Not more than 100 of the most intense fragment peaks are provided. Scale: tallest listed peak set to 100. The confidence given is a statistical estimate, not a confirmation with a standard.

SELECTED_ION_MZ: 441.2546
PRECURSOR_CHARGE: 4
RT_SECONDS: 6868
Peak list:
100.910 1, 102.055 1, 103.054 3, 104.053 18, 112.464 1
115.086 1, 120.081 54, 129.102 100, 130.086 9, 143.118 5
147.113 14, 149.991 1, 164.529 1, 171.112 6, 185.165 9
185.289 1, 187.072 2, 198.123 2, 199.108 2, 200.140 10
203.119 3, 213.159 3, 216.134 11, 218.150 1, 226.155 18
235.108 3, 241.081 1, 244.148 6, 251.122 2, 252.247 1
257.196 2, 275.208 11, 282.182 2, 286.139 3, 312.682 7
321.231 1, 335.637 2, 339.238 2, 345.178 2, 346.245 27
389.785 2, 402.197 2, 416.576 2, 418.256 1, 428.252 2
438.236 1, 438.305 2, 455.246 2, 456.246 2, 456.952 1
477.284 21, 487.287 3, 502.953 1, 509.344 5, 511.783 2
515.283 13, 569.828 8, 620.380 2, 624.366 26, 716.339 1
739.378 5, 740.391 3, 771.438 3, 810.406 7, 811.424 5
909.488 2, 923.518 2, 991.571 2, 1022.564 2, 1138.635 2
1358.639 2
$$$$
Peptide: SKEGIPKLVADFMAKK
Confidence: 99%
Alternative assignments: none close
Modifications: none
Monoisotopic mass: 1760.9859 Da
Cleavages seen: 13 of 15
Organism: Homo sapiens
Precursor neutral mass: 1760.989 Da
What each peak is: imm(E) 102.055 | imm(M) 104.053 | imm(F) 120.081 | y(1)-H2O 129.102 | y(1)-NH3 130.086 | internal-GI-CO 143.118 | y(1) 147.113 | internal-GI 171.112 | internal-LV-CO 185.165 | internal-EG 187.072 | b(2)-H2O 198.123 | b(2)-NH3 199.108 | internal-AK 200.140 | internal-LV 213.159 | b(2) 216.134 | internal-PK 226.155 | y(2)-H2O 257.196 | y(2) 275.208 | internal-VAD 286.139 | y(5)^2 312.682 | internal-IPK 339.238 | b(3) 345.178 | y(3) 346.245 | b(4) 402.197 | y(11)^3 416.576 | b(8)-H2O^2 418.256 | internal-KEGI 428.252 | internal-PKLV 438.305 | y(8)^2 455.246 | y(4) 477.284 | a(5) 487.287 | internal-PKLVA 509.344 | y(9)^2 511.783 | b(5) 515.283 | b(11)^2 569.828 | y(6) 739.378 | y(7) 810.406 | y(8) 909.488 | y(9) 1022.564 | b(11) 1138.635

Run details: organism=Homo sapiens. Recorded for this sample: method: Q Exactive, LC-MS/MS. The digestion used trypsin. Peptides were fragmented with HCD.